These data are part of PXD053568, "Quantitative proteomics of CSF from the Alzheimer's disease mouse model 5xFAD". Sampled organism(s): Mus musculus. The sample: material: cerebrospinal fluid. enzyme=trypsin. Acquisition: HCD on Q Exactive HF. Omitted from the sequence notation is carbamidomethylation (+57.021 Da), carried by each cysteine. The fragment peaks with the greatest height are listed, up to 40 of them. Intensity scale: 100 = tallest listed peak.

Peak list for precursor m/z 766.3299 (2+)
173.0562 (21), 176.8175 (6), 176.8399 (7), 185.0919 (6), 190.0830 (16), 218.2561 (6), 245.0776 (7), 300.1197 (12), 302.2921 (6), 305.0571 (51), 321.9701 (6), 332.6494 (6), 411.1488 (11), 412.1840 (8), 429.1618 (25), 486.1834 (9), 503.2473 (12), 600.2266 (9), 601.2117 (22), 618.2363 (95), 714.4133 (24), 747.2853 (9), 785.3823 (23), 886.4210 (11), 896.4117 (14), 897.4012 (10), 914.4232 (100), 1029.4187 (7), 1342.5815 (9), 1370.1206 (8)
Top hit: KAESSPNAEPSDEGN [probable, 90%]
Mods: none
Formula: C60H94N18O29
Monoisotopic mass: 1530.6434 Da
Precursor mass error: +1.2 ppm
Matched intensity: 75%
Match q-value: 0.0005
Annotation:
173.0562 21 y2-NH3
176.8175 6 ?
176.8399 7 ?
185.0919 6 int SP
190.0830 16 y2
218.2561 6 ?
245.0776 7 int DE
300.1197 12 int PSD
302.2921 6 ?
305.0571 51 ?
321.9701 6 ?
332.6494 6 ?
411.1488 11 ?
412.1840 8 int PNAE
429.1618 25 int EPSD
486.1834 9 int PSDEG
503.2473 12 b5
600.2266 9 y6-H2O
601.2117 22 y6-NH3
618.2363 95 y6
714.4133 24 ?
747.2853 9 y7
785.3823 23 b8
886.4210 11 ?
896.4117 14 b9-H2O
897.4012 10 b9-NH3
914.4232 100 b9
1029.4187 7 y10
1342.5815 9 b13
1370.1206 8 ?